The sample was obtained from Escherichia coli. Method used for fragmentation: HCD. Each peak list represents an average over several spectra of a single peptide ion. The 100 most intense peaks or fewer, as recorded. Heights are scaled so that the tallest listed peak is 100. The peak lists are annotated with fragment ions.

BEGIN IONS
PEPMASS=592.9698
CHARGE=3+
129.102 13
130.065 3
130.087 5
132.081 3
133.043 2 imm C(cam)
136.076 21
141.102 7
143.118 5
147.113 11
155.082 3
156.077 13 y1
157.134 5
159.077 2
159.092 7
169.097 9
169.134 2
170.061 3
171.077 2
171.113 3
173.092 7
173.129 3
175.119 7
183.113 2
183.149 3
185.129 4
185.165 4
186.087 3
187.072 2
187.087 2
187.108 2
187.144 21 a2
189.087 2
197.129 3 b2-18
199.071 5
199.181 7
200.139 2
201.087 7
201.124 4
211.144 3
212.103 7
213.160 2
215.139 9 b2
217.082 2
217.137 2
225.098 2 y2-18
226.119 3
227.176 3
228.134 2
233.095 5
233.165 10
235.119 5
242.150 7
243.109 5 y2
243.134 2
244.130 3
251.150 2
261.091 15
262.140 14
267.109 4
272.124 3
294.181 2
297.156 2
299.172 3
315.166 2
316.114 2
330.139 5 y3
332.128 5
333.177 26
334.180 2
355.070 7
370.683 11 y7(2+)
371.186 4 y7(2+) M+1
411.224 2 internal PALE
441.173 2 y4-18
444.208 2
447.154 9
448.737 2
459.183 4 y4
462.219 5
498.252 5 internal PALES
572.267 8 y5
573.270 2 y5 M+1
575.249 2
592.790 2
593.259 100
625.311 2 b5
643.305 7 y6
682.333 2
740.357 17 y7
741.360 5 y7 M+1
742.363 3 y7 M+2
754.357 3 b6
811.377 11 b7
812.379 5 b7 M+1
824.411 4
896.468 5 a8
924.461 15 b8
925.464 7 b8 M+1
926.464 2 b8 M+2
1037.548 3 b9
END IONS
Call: TLC[Carbamidomethyl]LHEGIIPALESSH (99%)
Modified residues: carbamidomethylation on C3
Intensity explained: 29%
Protein match: Tryptophan synthase beta chain (trpB, P0A879)
Position in protein: 338-353
Order not fixed by the main ion series: T1-L2, C3-H5